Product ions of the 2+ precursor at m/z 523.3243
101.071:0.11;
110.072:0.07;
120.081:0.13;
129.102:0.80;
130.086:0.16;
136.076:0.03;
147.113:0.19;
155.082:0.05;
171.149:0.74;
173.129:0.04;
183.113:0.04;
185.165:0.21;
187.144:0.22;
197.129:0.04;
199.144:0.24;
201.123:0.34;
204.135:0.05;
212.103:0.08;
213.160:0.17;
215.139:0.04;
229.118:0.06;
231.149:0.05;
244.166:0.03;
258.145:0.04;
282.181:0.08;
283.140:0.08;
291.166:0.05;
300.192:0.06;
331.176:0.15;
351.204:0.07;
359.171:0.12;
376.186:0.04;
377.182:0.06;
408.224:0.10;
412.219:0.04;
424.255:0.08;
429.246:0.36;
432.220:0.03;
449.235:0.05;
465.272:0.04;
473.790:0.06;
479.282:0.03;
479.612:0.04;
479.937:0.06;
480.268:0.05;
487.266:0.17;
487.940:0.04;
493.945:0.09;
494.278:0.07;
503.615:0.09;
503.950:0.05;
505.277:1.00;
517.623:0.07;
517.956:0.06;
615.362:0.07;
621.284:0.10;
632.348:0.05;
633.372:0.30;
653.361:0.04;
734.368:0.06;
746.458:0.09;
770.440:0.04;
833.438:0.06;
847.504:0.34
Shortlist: {"VVTIKPGGFK": 0.99}
Elemental formula: C50H84N12O12
Monoisotopic mass: 1044.6332 Da
Precursor mass error: +0.8 ppm
Bonds covered: 8 of 9
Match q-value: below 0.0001
Peak annotations: {"120.081": "imm. F", "129.102": "y1-H2O", "130.086": "y1-NH3", "147.113": "y1", "155.082": "int(PG)", "171.149": "a2", "173.129": "int(VT-CO)", "183.113": "int(VT-H2O)", "187.144": "int(TI-CO)", "197.129": "int(TI-H2O)", "199.144": "b2", "201.123": "int(VT)", "212.103": "int(PGG)", "215.139": "int(TI)", "282.181": "b3-H2O", "300.192": "b3", "351.204": "y3", "359.171": "int(PGGF)", "408.224": "y4", "424.255": "y8 2+", "465.272": "y9-NH3 2+", "473.790": "y9 2+", "505.277": "y5", "633.372": "y6", "746.458": "y7", "847.504": "y8"}

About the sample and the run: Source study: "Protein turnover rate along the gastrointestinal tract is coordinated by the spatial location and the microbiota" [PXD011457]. Source species: Mus musculus. The sample: fraction: SAX fraction pH 11. Digestion protease: trypsin. Fragmentation mode: HCD.